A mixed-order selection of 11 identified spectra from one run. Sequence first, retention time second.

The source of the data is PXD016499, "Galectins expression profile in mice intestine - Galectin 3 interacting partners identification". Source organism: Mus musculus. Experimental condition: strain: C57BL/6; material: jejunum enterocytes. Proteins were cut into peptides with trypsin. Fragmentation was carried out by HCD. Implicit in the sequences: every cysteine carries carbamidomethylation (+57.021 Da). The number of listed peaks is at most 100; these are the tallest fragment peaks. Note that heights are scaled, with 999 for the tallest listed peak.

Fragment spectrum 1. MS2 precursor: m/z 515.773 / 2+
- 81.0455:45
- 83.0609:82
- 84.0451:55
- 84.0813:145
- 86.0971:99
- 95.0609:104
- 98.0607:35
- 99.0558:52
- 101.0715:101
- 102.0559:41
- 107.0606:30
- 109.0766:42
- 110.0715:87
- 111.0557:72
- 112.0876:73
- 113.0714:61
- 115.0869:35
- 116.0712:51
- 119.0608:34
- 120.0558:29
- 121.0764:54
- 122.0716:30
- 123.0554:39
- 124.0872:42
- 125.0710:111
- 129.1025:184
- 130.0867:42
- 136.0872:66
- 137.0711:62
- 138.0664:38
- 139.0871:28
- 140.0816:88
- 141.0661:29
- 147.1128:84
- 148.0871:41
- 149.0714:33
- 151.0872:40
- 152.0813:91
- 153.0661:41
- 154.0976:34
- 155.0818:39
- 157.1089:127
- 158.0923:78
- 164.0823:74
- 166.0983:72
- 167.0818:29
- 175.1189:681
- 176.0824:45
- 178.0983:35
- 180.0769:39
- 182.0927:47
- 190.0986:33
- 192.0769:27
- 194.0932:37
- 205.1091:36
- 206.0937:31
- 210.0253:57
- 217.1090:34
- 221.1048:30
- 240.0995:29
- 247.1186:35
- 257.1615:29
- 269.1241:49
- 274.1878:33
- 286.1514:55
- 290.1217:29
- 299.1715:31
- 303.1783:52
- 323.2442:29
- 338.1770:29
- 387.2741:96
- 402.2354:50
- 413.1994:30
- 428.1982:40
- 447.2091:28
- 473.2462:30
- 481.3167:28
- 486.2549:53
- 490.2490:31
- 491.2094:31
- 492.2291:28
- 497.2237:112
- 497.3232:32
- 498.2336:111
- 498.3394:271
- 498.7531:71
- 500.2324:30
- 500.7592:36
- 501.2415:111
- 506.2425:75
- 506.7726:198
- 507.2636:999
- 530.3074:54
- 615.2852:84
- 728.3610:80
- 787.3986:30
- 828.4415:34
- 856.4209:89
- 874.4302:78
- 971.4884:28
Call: RSQENLQR
Match confidence: almost certain
Could also be: -
Fragment annotation: immonium E-H2O = 84.0451, immonium L/I = 86.0971, immonium Q = 101.0715, immonium E = 102.0559, immonium R-NH3 = 112.0876, y(1)-H2O = 157.1089, y(1)-NH3 = 158.0923, y(1) = 175.1189, y(2)-NH3 = 286.1514, y(2) = 303.1783, a(4) = 473.2462, b(4) = 501.2415, p-H2O^2 = 506.7726, p-NH3^2 = 507.2636, y(4) = 530.3074, b(5) = 615.2852, b(6) = 728.3610, y(6) = 787.3986, b(7) = 856.4209, y(7) = 874.4302
tR = 15.7 min

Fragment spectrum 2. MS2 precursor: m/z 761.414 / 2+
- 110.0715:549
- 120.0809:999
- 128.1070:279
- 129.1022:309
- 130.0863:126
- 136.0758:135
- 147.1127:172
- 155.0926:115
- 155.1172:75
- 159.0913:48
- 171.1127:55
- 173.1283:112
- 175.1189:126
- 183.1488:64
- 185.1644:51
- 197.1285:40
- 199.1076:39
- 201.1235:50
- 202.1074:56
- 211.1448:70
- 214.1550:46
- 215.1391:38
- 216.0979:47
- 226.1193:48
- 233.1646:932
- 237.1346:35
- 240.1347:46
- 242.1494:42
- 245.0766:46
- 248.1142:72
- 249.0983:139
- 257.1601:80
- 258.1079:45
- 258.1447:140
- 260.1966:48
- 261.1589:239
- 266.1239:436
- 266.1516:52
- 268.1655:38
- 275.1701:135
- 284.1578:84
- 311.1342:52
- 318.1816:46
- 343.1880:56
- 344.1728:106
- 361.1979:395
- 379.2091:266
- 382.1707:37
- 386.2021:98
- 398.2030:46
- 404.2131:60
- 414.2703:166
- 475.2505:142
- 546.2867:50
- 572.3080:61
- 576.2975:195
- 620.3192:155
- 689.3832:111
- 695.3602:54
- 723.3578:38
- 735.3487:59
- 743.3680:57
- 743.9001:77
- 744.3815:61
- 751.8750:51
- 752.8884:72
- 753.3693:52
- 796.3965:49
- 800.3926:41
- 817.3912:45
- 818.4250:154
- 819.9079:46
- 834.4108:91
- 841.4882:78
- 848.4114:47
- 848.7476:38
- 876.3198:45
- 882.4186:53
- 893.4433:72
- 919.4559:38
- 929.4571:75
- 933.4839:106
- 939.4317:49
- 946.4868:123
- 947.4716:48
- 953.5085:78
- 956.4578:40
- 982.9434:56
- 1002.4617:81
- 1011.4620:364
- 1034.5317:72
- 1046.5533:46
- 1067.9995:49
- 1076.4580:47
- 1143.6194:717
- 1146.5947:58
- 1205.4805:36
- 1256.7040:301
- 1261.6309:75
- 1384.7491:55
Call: HQLPLVVDAICTR
Match confidence: almost certain
Could also be: -
Fragment annotation: immonium H = 110.0715, y(1) = 175.1189, b(2)-H2O = 248.1142, b(2)-NH3 = 249.0983, b(2) = 266.1239, b(3)-H2O = 361.1979, b(3) = 379.2091, y(10)^2 = 572.3080, y(5) = 620.3192, y(6) = 735.3487, p-NH3^2 = 752.8884, y(7)-NH3 = 817.3912, y(7) = 834.4108, y(8) = 933.4839, y(9) = 1046.5533, y(10) = 1143.6194, y(11) = 1256.7040, y(12) = 1384.7491
Probable second peptide in the scan: FLGSDEEDKDSLQELTAEQK (3+, m/z 761.36): y(1) = 147.1127, b(2) = 261.1589, y(2) = 275.1701, b(3) = 318.1816, y(3) = 404.2131, y(4) = 475.2505, y(5) = 576.2975, y(6) = 689.3832, y(7) = 818.4250, y(8) = 946.4868, y(10) = 1146.5947, y(11) = 1261.6309
tR = 68.2 min

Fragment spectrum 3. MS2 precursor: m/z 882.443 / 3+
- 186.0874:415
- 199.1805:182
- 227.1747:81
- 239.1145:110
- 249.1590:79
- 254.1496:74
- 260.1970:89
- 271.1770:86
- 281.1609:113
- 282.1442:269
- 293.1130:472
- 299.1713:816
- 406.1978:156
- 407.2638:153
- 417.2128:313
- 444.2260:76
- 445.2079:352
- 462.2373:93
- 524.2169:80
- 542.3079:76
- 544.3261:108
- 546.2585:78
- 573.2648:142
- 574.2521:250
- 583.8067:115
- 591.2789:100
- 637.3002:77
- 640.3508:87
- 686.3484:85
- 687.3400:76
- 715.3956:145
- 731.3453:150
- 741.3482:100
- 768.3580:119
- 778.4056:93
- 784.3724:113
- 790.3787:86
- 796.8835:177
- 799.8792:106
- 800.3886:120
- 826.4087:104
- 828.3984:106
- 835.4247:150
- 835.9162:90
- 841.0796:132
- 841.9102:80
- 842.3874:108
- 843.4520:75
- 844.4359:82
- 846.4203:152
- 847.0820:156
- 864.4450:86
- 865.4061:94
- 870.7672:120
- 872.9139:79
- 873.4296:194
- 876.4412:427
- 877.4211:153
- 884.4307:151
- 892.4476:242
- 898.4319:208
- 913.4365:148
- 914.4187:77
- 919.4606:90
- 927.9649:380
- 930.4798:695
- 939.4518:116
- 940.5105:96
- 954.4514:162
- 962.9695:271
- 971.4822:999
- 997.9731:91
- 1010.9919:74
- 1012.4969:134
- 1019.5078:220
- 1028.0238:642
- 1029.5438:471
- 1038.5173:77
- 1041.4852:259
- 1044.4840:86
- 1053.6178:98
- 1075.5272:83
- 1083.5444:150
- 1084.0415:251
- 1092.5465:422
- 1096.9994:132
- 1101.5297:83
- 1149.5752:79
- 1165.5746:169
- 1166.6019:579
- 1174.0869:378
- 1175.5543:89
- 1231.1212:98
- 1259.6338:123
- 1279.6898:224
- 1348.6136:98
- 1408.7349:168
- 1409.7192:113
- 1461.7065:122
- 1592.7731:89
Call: QGLYELSANNFELHVSQGNHFIK
Match confidence: almost certain
Could also be: -
Fragment annotation: b(2) = 186.0874, y(2) = 260.1970, a(3) = 271.1770, b(3)-H2O = 281.1609, b(3)-NH3 = 282.1442, int(YE) = 293.1130, b(3) = 299.1713, int(LYE) = 406.1978, y(3) = 407.2638, b(4)-H2O = 444.2260, b(4)-NH3 = 445.2079, b(4) = 462.2373, y(4) = 544.3261, b(5)-H2O = 573.2648, b(5)-NH3 = 574.2521, y(10)^2 = 583.8067, b(5) = 591.2789, y(11)^2 = 640.3508, b(6)-H2O = 686.3484, b(6)-NH3 = 687.3400, y(6) = 715.3956, y(13)^2 = 778.4056, b(14)-H2O^2 = 799.8792, y(14)^2 = 835.4247, y(7) = 843.4520, p-H2O^3 = 876.4412, y(15)^2 = 892.4476, y(16)-NH3^2 = 919.4606, y(16)^2 = 927.9649, y(8) = 930.4798, y(17)-NH3^2 = 962.9695, y(17)^2 = 971.4822, y(18)-NH3^2 = 1019.5078, y(18)^2 = 1028.0238, y(9) = 1029.5438, y(19)-H2O^2 = 1083.5444, y(19)-NH3^2 = 1084.0415, y(19)^2 = 1092.5465, y(10)-NH3 = 1149.5752, y(20)-NH3^2 = 1165.5746, y(10) = 1166.6019, y(20)^2 = 1174.0869, y(11) = 1279.6898, b(12)-H2O = 1348.6136, y(12) = 1408.7349, b(13)-H2O = 1461.7065
tR = 77.0 min

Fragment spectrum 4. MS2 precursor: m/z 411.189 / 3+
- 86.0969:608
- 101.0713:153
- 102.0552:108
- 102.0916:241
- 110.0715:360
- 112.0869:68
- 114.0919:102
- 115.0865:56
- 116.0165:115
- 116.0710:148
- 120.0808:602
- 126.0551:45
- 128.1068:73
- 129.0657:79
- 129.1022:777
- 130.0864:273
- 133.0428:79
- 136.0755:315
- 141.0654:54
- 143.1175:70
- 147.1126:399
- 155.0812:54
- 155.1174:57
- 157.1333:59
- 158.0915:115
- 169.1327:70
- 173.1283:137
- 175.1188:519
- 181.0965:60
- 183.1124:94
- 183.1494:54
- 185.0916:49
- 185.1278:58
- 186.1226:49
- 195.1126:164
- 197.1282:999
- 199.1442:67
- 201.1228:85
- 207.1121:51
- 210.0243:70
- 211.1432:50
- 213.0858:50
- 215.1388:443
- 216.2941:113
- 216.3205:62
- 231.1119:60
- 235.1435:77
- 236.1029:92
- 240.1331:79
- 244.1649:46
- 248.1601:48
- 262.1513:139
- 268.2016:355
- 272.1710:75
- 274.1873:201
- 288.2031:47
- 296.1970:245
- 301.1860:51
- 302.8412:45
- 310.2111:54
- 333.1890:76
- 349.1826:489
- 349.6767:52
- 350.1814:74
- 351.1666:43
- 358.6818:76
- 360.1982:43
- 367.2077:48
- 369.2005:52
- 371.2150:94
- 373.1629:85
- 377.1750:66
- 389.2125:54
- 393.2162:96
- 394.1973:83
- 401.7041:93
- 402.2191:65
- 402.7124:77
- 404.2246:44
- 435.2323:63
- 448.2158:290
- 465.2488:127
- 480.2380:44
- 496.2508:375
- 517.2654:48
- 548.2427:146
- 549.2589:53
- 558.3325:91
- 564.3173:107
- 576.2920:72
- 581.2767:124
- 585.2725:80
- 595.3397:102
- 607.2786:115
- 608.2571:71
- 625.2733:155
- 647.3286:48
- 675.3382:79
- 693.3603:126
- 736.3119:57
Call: KGFDCQFSSR
Match confidence: almost certain
Could also be: -
Fragment annotation: immonium Q = 101.0713, immonium R-NH3 = 112.0869, immonium F = 120.0808, immonium C(cam) = 133.0428, y(1)-NH3 = 158.0915, y(1) = 175.1188, b(2) = 186.1226, y(2) = 262.1513, b(3) = 333.1890, y(3) = 349.1826, b(4) = 448.2158, y(4) = 496.2508, y(5)-NH3 = 607.2786, b(5) = 608.2571, b(6) = 736.3119
tR = 30.9 min

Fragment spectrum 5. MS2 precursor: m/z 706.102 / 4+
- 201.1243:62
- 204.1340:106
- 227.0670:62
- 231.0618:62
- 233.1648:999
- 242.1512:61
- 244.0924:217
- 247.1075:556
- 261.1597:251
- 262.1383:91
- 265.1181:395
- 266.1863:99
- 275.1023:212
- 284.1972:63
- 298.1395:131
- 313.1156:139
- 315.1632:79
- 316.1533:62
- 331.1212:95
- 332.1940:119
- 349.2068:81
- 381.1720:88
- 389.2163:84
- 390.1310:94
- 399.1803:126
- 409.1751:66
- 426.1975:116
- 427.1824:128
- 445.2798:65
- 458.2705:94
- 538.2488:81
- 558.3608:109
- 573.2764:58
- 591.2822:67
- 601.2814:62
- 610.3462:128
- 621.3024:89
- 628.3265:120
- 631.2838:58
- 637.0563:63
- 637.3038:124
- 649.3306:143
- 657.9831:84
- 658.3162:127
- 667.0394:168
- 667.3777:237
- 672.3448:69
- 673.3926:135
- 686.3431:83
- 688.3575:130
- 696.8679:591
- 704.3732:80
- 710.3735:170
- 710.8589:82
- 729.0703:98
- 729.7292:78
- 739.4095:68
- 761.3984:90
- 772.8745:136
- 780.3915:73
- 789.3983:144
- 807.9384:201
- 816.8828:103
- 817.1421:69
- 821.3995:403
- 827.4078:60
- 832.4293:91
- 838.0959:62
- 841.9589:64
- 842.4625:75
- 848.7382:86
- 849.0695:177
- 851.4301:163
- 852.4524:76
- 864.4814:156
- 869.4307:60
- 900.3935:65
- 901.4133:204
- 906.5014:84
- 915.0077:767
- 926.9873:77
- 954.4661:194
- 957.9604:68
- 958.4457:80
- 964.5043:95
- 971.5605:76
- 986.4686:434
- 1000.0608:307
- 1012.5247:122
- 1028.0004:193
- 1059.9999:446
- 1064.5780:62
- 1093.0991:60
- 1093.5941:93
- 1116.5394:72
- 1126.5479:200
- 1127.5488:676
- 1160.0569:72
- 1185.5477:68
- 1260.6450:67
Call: EYDDNGEGITIFRPLHLANKFEDK
Match confidence: almost certain
Could also be: -
Fragment annotation: int(GEG) = 244.0924, y(2) = 262.1383, a(2) = 265.1181, b(2)-H2O = 275.1023, b(3)-H2O = 390.1310, y(4) = 538.2488, y(15)^3 = 610.3462, y(5)-NH3 = 649.3306, y(17)^3 = 667.0394, y(17)^3 isotope = 667.3777, y(19)^3 = 729.0703, y(6) = 780.3915, y(13)^2 = 807.9384, y(7) = 851.4301, y(14)^2 = 864.4814, y(15)-NH3^2 = 906.5014, y(15)^2 = 915.0077, y(8) = 964.5043, y(16)^2 = 971.5605, y(17)^2 = 1000.0608, y(18)^2 = 1064.5780, y(19)^2 = 1093.0991, y(19)^2 isotope = 1093.5941
tR = 77.0 min

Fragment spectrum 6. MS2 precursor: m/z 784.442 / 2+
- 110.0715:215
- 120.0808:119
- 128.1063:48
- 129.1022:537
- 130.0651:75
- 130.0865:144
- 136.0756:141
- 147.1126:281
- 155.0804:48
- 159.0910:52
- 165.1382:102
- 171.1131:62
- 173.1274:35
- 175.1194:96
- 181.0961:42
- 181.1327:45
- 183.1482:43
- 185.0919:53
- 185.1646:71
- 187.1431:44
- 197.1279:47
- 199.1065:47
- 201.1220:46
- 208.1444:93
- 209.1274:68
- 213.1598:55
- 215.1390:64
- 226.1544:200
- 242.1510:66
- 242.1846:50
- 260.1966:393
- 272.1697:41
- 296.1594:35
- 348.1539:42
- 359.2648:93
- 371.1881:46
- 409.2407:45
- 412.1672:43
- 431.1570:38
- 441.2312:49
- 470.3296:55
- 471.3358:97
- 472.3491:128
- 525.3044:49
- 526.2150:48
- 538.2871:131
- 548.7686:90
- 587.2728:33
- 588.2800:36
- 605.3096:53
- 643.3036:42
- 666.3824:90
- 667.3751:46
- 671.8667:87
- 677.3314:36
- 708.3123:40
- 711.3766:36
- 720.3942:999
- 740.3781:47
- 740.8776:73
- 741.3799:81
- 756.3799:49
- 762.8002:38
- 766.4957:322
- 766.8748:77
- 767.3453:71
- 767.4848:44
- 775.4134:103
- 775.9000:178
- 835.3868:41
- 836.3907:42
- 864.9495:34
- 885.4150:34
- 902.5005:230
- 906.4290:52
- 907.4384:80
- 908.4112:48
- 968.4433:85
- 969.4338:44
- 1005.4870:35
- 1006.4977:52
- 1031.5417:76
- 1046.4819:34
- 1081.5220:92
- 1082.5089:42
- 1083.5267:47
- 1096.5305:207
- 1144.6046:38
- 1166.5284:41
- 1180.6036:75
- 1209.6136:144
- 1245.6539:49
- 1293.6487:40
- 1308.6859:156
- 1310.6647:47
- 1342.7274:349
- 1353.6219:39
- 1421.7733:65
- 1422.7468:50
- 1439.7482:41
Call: KPPTLEPSMDIVLK
Match confidence: almost certain
Could also be: -
Fragment annotation: y(1)-H2O = 129.1022, y(1)-NH3 = 130.0865, y(1) = 147.1126, int(PT-CO) = 171.1131, int(PT-H2O) = 181.0961, int(PS) = 185.0919, int(IV-CO) = 185.1646, int(TL-CO) = 187.1431, int(TL-H2O) = 197.1279, int(PT) = 199.1065, b(2)-H2O = 208.1444, b(2)-NH3 = 209.1274, int(IV) = 213.1598, int(TL) = 215.1390, b(2) = 226.1544, y(2)-H2O = 242.1846, y(2) = 260.1966, int(PPT) = 296.1594, y(3) = 359.2648, int(PPTL) = 409.2407, int(PSMD) = 431.1570, int(PTLE) = 441.2312, y(4) = 472.3491, int(PPTLE) = 538.2871, b(10)^2 = 548.7686, b(11)^2 = 605.3096, b(6) = 666.3824, y(12)^2 = 671.8667, y(13)^2 = 720.3942, y(8) = 902.5005, y(9) = 1031.5417, b(10) = 1096.5305, b(11) = 1209.6136, b(12) = 1308.6859, y(12) = 1342.7274, b(13) = 1421.7733, y(13)-NH3 = 1422.7468
tR = 70.1 min

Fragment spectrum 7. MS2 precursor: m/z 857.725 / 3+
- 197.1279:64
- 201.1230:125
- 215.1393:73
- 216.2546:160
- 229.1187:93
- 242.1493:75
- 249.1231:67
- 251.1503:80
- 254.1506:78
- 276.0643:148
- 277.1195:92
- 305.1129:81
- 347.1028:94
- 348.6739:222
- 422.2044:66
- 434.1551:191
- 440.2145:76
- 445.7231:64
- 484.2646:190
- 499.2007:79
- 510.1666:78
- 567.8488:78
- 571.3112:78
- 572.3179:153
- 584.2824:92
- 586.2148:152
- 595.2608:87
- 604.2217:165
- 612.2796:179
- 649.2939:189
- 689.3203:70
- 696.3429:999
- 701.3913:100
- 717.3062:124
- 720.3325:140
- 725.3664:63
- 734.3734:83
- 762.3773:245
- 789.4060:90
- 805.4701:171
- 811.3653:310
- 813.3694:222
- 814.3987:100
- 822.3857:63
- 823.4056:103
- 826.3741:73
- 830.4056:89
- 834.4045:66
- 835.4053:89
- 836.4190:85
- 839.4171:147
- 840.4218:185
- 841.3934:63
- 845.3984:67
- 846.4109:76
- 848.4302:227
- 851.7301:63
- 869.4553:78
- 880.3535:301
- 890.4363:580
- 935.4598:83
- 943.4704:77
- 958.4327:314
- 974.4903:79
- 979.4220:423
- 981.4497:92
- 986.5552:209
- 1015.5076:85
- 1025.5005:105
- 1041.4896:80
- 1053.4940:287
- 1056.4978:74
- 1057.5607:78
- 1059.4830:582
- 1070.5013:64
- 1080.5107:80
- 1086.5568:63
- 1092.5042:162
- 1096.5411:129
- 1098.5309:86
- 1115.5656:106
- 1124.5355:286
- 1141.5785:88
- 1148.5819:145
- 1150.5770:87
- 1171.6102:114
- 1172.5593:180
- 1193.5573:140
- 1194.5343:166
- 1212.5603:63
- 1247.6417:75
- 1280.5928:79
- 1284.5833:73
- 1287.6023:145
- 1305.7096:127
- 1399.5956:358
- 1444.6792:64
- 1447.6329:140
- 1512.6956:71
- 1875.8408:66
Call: TRDEFLQYACDITFDPDTAHR
Match confidence: almost certain
Could also be: -
Fragment annotation: int(ACD) = 347.1028, y(6)^2 = 348.6739, b(7)^2 = 445.7231, y(4) = 484.2646, int(YACD) = 510.1666, b(5) = 649.2939, y(6) = 696.3429, b(6) = 762.3773, y(7) = 811.3653, p-H2O^3 = 851.7301, b(7) = 890.4363, y(8) = 958.4327, a(8) = 1025.5005, y(9)-H2O = 1041.4896, b(8) = 1053.4940, y(9) = 1059.4830, a(9) = 1096.5411, b(9) = 1124.5355, y(10) = 1172.5593, b(10) = 1284.5833, y(11) = 1287.6023, b(11) = 1399.5956, y(12) = 1447.6329, b(12) = 1512.6956, b(15) = 1875.8408
tR = 80.7 min

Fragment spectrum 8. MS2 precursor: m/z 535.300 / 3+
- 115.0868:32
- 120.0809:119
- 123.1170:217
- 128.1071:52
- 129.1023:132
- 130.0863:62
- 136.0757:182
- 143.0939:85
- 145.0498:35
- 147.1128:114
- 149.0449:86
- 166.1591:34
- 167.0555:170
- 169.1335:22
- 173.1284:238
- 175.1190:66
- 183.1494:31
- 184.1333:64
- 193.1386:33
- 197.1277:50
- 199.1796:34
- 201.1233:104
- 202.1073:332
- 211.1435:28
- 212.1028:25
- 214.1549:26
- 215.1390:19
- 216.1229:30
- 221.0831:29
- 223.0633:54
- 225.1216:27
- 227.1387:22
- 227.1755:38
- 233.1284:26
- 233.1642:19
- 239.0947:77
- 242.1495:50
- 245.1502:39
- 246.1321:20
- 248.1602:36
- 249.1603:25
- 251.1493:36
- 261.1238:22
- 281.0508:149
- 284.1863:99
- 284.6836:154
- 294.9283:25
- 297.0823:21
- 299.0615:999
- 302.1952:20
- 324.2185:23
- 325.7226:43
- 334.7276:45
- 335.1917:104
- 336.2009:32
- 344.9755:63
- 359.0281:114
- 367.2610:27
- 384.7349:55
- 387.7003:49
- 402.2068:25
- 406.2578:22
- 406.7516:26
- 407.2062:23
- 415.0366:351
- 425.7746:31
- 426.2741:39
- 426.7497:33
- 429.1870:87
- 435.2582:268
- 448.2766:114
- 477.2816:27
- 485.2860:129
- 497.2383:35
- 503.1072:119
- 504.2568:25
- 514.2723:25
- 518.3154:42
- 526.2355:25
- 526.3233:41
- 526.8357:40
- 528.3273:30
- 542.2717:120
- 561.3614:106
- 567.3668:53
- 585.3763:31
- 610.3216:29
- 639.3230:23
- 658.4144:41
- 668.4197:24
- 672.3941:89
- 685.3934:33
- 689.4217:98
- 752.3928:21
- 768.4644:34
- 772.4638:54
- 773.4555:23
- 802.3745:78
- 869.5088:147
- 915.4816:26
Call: YQHLPYIQIISTK
Match confidence: almost certain
Could also be: -
Fragment annotation: y(1)-H2O = 129.1023, y(1)-NH3 = 130.0863, immonium Y = 136.0757, y(1) = 147.1128, y(2) = 248.1602, y(3) = 335.1917, b(3) = 429.1870, y(4) = 448.2766, b(4) = 542.2717, y(5) = 561.3614, b(5) = 639.3230, y(6)-NH3 = 672.3941, y(6) = 689.4217, b(7) = 915.4816
tR = 70.8 min

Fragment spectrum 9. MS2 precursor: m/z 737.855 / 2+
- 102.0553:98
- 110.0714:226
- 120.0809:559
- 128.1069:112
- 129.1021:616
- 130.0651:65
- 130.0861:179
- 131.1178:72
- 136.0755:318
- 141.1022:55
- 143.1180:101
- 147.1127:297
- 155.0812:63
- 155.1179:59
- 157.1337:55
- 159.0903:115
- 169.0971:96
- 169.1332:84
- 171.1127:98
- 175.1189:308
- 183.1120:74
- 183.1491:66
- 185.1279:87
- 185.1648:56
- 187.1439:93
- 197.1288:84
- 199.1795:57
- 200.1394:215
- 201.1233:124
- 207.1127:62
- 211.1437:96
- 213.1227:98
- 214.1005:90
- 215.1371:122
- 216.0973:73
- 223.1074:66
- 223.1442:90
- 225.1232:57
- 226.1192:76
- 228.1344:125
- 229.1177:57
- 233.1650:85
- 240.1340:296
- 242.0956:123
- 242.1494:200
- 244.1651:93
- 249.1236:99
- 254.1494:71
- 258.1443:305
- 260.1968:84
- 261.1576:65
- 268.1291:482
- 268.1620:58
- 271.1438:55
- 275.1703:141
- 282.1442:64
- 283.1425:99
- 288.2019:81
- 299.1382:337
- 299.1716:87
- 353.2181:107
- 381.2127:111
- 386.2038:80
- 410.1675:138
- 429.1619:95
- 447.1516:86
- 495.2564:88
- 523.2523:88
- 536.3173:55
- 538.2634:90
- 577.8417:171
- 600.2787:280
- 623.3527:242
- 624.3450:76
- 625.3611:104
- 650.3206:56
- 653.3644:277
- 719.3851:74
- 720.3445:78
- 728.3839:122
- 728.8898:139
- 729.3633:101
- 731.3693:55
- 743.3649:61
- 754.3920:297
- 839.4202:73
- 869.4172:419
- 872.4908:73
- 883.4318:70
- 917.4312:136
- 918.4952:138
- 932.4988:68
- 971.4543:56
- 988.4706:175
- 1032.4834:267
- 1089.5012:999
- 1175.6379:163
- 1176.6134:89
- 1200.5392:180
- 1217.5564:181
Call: SGLQGYDMSTFIR
Match confidence: almost certain
Could also be: -
Fragment annotation: immonium F = 120.0809, immonium Y = 136.0755, y(1) = 175.1189, b(3)-H2O = 240.1340, b(3) = 258.1443, y(2) = 288.2019, int(GLQ) = 299.1716, b(4) = 386.2038, y(4) = 536.3173, y(10)-H2O^2 = 600.2787, y(5) = 623.3527, y(6) = 754.3920, y(7) = 869.4172, y(8) = 1032.4834, y(9) = 1089.5012, y(10)-NH3 = 1200.5392, y(10) = 1217.5564
tR = 82.5 min

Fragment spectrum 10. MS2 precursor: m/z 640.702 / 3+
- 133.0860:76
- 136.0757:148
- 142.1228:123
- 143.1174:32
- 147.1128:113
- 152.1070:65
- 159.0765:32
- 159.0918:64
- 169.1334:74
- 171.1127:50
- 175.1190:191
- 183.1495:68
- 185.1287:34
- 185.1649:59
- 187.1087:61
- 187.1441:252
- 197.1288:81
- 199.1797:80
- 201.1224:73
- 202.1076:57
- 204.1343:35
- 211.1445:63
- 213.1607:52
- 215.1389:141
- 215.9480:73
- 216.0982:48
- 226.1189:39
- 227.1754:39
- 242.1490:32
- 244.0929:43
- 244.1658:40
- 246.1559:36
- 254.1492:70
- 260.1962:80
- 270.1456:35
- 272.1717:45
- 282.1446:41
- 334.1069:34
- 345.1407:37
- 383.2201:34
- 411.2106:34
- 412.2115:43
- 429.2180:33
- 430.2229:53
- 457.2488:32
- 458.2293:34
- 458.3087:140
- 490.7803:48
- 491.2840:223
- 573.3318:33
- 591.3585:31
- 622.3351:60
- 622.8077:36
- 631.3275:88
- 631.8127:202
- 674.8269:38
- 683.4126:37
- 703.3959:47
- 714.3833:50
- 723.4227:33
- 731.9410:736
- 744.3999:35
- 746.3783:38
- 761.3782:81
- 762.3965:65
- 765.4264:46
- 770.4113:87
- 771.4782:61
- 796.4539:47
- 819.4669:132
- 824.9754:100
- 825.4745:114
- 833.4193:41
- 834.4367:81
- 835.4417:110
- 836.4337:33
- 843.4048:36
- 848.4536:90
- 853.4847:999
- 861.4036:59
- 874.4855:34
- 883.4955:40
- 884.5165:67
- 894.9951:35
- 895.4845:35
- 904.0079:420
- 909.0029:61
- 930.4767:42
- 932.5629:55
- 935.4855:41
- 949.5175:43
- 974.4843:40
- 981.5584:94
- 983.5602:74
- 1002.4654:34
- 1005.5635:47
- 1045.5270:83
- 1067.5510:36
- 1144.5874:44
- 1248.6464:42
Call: LTGGEPLIRPDVVDIVAR
Match confidence: almost certain
Could also be: -
Fragment annotation: int(VA-CO) = 143.1174, int(TG) = 159.0765, int(VA) = 171.1127, y(1) = 175.1190, int(PL-CO) = 183.1495, int(IV-CO) = 185.1649, a(2) = 187.1441, b(2)-H2O = 197.1288, int(LI-CO) = 199.1797, int(PL) = 211.1445, int(IV) = 213.1607, b(2) = 215.1389, int(TGG) = 216.0982, int(LI) = 227.1754, int(GGE) = 244.0929, a(3) = 244.1658, y(2) = 246.1559, b(3)-H2O = 254.1492, int(TGGE) = 345.1407, b(5) = 458.2293, y(4) = 458.3087, y(5) = 573.3318, y(12)^2 = 683.4126, y(13)-NH3^2 = 723.4227, y(13)^2 = 731.9410, y(7) = 771.4782, y(14)^2 = 796.4539, y(15)^2 = 824.9754, y(15)^2 isotope = 825.4745, y(16)^2 = 853.4847, y(17)-H2O^2 = 894.9951, y(17)-NH3^2 = 895.4845, y(17)^2 = 904.0079, y(9) = 983.5602
tR = 84.7 min

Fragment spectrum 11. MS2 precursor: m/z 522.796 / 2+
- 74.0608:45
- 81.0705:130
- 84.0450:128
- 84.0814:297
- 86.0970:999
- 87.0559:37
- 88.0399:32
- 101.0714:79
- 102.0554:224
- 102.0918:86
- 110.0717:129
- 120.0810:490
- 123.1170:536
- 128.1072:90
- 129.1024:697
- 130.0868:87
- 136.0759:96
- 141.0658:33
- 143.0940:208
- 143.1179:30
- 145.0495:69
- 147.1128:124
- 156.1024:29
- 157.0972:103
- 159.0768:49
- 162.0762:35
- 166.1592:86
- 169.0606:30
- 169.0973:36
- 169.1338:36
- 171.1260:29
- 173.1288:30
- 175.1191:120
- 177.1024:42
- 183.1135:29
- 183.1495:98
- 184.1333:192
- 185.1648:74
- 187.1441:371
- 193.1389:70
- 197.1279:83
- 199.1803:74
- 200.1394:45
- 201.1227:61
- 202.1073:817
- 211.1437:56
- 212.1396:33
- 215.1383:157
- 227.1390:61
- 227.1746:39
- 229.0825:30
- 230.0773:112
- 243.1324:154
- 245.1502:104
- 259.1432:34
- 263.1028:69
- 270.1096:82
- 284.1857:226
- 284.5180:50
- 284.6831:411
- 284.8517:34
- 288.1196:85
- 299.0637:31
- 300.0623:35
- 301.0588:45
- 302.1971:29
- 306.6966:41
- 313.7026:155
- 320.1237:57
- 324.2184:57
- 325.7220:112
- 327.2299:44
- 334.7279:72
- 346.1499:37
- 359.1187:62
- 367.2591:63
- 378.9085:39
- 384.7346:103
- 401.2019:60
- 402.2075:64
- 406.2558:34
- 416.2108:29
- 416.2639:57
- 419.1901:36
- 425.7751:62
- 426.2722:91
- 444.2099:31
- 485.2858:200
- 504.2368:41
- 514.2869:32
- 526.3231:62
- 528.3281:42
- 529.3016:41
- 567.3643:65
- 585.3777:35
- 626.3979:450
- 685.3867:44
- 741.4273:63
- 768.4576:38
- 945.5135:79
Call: VGFDPILQR
Match confidence: almost certain
Could also be: -
Fragment annotation: immonium Q-NH3 = 84.0450, immonium L/I = 86.0970, immonium D = 88.0399, immonium Q = 101.0714, immonium F = 120.0810, a(2) = 129.1024, b(2) = 157.0972, y(1) = 175.1191, y(5)^2 = 313.7026, int(GFD) = 320.1237, y(3) = 416.2639, b(4) = 419.1901, p-NH3^2 = 514.2869, y(5) = 626.3979, y(6) = 741.4273, y(8) = 945.5135
tR = 69.5 min